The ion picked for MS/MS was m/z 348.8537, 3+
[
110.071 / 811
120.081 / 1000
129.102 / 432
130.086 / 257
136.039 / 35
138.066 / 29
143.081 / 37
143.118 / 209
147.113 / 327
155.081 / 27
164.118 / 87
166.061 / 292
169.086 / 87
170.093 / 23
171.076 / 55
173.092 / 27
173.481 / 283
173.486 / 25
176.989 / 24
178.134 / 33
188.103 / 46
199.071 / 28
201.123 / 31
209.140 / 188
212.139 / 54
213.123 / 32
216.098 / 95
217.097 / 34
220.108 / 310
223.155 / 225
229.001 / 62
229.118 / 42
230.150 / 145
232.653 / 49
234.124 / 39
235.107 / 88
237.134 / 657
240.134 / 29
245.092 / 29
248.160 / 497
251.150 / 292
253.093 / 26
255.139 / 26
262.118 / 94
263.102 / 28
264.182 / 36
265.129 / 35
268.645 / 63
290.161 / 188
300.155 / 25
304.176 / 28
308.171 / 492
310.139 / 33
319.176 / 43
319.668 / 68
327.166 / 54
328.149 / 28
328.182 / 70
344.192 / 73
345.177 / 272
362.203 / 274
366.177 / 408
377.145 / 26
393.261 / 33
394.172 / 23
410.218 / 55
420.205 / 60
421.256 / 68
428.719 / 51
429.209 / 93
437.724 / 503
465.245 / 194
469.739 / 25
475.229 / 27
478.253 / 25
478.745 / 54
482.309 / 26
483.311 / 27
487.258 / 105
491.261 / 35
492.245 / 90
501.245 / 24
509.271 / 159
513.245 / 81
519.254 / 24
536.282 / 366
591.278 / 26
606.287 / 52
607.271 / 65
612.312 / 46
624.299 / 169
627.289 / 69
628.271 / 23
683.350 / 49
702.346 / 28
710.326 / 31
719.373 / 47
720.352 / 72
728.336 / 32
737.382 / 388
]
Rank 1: AVHLDFNTK, high, 99%
Modifications: none
Elemental formula: C47H73N13O14
Monoisotopic mass: 1043.5400 Da
Mass error: -0.7 ppm
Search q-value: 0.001
Species: Chlamydomonas reinhardtii
Neutral mass: 1043.539 Da
Residues the ladder does not order: none
Annotation: {"110.071": "imm(H)", "120.081": "imm(F)", "129.102": "y1-H2O", "130.086": "y1-NH3", "143.118": "a2", "147.113": "y1", "173.092": "y3-NH3(2+)", "188.103": "NT-CO internal", "201.123": "LD-CO internal", "209.140": "VH-CO internal", "216.098": "NT internal", "223.155": "HL-CO internal", "229.118": "LD internal", "230.150": "y2-H2O", "234.124": "FN-CO internal", "235.107": "DF-CO internal", "237.134": "VH internal", "248.160": "y2", "251.150": "HL internal", "255.139": "y4(2+)", "262.118": "FN internal", "263.102": "DF internal", "268.645": "b5(2+)", "290.161": "b3-H2O", "308.171": "b3", "344.192": "y3-H2O", "345.177": "y3-NH3", "362.203": "y3", "366.177": "HLD internal", "377.145": "DFN internal", "393.261": "a4", "421.256": "b4", "428.719": "y7-H2O(2+)", "429.209": "y7-NH3(2+)", "437.724": "y7(2+)", "465.245": "VHLD internal", "478.253": "y8-H2O(2+)", "478.745": "y8-NH3(2+)", "487.258": "y8(2+)", "491.261": "y4-H2O", "492.245": "y4-NH3", "509.271": "y4", "513.245": "HLDF internal", "536.282": "b5", "606.287": "y5-H2O", "607.271": "y5-NH3", "624.299": "y5", "683.350": "b6", "719.373": "y6-H2O", "720.352": "y6-NH3", "737.382": "y6"}

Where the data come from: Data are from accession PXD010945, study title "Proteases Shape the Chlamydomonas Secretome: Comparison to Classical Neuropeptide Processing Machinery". Origin (species): Chlamydomonas reinhardtii. Sample details: material: soluble secretome of mating gametes; extract: SDS-PAGE gel slice, tryptic digest. Protease used: trypsin. Instrument and fragmentation method: Orbitrap Fusion, HCD.